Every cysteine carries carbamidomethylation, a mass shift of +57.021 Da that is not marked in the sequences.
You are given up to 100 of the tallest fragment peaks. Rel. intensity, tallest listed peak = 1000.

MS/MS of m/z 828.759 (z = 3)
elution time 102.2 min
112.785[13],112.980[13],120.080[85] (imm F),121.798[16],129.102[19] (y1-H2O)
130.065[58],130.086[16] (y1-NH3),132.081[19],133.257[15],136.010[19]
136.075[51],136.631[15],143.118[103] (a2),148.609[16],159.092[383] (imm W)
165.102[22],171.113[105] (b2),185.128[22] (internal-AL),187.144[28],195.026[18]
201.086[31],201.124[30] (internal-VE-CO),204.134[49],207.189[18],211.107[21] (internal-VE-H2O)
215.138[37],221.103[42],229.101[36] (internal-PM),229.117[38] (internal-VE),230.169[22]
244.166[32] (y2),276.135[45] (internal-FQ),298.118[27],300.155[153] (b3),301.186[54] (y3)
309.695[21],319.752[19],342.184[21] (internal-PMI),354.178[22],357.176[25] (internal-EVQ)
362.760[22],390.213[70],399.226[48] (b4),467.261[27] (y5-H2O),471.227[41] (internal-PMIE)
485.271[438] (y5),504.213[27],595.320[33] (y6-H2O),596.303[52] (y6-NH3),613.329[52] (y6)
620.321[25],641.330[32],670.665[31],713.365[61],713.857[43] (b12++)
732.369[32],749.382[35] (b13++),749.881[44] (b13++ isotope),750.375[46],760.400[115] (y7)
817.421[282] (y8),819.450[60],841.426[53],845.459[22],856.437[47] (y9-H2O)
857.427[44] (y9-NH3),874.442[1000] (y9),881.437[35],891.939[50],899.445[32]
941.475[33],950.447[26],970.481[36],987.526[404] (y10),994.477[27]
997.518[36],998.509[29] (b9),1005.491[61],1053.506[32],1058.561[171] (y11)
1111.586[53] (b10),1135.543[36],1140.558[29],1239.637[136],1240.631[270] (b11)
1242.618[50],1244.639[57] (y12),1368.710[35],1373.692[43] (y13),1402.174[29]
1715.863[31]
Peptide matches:
#1 AVEVQN[+0.9840]KPMIEWALGGFQPSGPK - tentative
#2 AVEVQ[+0.9840]NKPMIEWALGGFQPSGPK - speculative
#3 AVEVQNKPMIEWALGGFQPSGPK as its M+1 isotope - speculative
Neutral mass: 2483.255 Da

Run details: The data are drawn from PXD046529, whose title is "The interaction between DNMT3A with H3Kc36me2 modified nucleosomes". The sample is from Homo sapiens. Recorded for this sample: material: recombinant DNMT3A1 (1-427) in complex with H3Kc36me2 nucleosomes; treatment: EDC/sulfo-NHS cross-linking; extract: gel bands above DNMT3A1 1-427, tryptic digest. Proteins were digested with trypsin. Instrument | Orbitrap Fusion Lumos.